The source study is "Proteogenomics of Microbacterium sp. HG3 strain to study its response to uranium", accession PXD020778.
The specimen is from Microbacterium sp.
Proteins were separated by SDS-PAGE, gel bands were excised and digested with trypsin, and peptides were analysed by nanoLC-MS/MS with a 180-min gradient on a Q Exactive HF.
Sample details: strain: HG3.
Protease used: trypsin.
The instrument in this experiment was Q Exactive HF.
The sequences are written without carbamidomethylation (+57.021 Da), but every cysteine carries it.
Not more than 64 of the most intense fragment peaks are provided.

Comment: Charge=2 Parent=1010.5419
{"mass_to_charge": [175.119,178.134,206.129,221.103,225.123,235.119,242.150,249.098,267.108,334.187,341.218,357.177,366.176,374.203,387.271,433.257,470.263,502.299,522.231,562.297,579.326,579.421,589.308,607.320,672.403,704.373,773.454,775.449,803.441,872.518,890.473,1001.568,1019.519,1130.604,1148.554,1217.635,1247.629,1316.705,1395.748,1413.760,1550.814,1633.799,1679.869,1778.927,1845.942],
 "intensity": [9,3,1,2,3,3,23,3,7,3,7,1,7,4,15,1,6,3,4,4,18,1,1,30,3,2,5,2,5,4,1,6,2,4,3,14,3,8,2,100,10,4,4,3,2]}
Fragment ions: 175.119 y1 | 225.123 b2-NH3 | 235.119 int HP | 242.150 b2 | 249.098 int EH-H2O | 267.108 int EH | 334.187 int HPV | 341.218 b3 | 357.177 int QVE | 366.176 int VEH | 387.271 y3 | 470.263 b4 | 502.299 y4 | 579.326 a5 | 589.308 b5-H2O | 607.320 b5 | 672.403 y6 | 704.373 b6 | 773.454 y7 | 775.449 a7 | 803.441 b7 | 872.518 y8 | 890.473 b8 | 1001.568 y9 | 1019.519 b9 | 1130.604 y10 | 1148.554 b10 | 1217.635 y11 | 1247.629 b11 | 1316.705 y12 | 1395.748 y13-H2O | 1413.760 y13 | 1550.814 y14 | 1633.799 b15 | 1679.869 y15 | 1778.927 y16 | 1845.942 b17
Proposed sequence: LQVEHPVSEEVTGIDLVR [moderate, 75%] or LQVEHPVSEEVTGLDLVR [very weak, 25%]
The sequence fits with Ile and with Leu.
Observed mass: 2019.069 Da